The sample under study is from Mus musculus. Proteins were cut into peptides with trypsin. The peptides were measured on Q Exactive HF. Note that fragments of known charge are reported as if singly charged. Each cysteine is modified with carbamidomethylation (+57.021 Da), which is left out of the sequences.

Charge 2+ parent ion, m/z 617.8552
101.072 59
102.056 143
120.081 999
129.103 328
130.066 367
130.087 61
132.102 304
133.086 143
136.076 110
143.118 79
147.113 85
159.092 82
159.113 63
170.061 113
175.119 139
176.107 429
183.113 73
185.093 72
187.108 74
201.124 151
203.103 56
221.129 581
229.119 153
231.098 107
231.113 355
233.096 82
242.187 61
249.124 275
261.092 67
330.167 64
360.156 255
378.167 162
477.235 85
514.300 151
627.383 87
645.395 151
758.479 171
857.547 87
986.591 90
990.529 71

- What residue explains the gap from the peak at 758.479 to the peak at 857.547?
  The peaks are 99.068 apart, matching valine (V) with residue mass 99.068.

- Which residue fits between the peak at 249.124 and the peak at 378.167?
  With a residue mass of 129.043, glutamate (E) matches the gap of 129.043.

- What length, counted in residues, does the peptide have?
  Length: 11 residues.

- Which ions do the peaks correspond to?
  {"132.10": "y1", "645.40": "y6", "758.48": "y7", "857.55": "y8", "986.59": "y9", "249.12": "b2", "378.17": "b3", "477.24": "b4", "990.53": "b9", "627.38": "y6-H2O", "231.11": "b2-H2O", "360.16": "b3-H2O", "221.13": "a2", "201.12": "int. EV-CO", "203.10": "int. TE-CO", "229.12": "int. EV", "231.10": "int. TE", "242.19": "int. LK", "330.17": "int. TEV", "102.06": "immonium E", "120.08": "immonium F"}

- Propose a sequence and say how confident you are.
  FTEVLKTNGLL
Match confidence: almost certain

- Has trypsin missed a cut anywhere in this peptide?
  The count is 1, after K6.

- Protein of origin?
  Large ribosomal subunit protein uL13 (Rpl13a, P19253), residues 192 to 202; it is shared, with other genes numbering 1.

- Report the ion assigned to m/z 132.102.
  That peak, m/z 132.102, is y1: the last residue (L), charge 1+.

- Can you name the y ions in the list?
  y1, y6, y7, y8 and y9.